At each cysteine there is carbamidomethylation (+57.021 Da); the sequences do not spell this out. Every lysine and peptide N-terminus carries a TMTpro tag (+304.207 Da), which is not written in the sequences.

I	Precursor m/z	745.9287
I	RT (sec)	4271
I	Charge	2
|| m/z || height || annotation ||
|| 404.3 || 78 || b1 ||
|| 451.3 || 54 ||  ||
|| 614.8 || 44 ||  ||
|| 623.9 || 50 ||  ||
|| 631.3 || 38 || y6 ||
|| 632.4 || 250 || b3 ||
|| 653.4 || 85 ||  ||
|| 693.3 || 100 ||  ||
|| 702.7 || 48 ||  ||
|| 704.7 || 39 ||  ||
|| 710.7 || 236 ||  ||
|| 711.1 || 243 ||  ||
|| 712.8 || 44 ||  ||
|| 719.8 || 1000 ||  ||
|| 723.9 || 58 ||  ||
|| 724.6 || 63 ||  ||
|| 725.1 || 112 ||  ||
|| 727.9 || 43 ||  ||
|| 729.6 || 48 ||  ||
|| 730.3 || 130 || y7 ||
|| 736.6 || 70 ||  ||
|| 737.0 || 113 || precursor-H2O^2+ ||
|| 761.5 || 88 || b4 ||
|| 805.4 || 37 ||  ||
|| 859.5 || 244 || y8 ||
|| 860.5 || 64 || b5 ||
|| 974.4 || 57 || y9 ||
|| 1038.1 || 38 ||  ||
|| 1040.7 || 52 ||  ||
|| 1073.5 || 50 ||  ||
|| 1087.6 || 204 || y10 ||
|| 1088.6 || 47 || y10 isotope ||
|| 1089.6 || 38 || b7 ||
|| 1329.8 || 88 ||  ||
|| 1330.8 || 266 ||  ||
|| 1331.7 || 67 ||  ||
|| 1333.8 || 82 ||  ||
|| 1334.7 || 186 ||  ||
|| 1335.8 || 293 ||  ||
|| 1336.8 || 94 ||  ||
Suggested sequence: VLDEVQTGIGR
Confidence: 99%
Elemental formula: C58[13C]7H112N16[15N]2O21
Calculated mass: 1489.8425 Da
Backbone bonds with an ion: 6 of 10
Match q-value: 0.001
Protein match: Acetylornithine aminotransferase (argD, A0ABY3WUB4)
Specificity: one end was not made by the enzyme

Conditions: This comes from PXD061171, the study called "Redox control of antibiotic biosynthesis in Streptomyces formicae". Origin (species): Streptomyces formicae. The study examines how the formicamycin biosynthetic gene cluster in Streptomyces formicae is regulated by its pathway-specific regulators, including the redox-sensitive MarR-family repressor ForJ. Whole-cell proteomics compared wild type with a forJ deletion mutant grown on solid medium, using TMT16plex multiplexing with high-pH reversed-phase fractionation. Conditions of this sample: material: whole-cell biomass; medium: SFM agar; time: 5 days growth. Digestion of the proteins employed trypsin. Acquisition: CID on Orbitrap Eclipse. The fragment scans are low resolution (about ±0.5 m/z).